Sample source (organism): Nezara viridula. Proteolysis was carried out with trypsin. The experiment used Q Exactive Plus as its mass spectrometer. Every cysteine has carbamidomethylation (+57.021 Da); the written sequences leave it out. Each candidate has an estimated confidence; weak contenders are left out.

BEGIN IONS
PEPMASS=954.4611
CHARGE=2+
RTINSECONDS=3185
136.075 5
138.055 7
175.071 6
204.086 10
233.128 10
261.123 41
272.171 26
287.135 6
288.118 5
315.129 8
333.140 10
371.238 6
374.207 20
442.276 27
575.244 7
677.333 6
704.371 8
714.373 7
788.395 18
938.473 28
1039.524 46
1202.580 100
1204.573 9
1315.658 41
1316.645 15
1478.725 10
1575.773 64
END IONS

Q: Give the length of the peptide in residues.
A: Number of residues: 17.

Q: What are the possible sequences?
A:
1. SSGTPYIYTSFFDAVPR (0.99)

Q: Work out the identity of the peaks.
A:
mz,ion
136.075,immonium Y
175.071,b2
233.128,internal PY-CO
261.123,internal PY
272.171,y2
315.129,b4-H2O
333.140,b4
371.238,y3
374.207,internal PYI
442.276,y4
575.244,b6-H2O
704.371,y6
788.395,y13++
938.473,y8
1039.524,y9
1202.580,y10
1315.658,y11
1478.725,y12
1575.773,y13

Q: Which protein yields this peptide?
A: CREG-like beta-barrel domain-containing protein (NEZAVI_LOCUS15855, A0A9P0HSI3), residues 76 to 92.

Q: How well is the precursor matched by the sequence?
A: Error -1.3 ppm vs. calculated m/z 954.4623.

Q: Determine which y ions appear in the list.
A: y2, y3, y4, y6, y8, y9, y10, y11, y12 and y13.

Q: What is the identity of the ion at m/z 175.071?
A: For m/z 175.071, the assignment is b2: the first 2 residues (SS), charge 1+.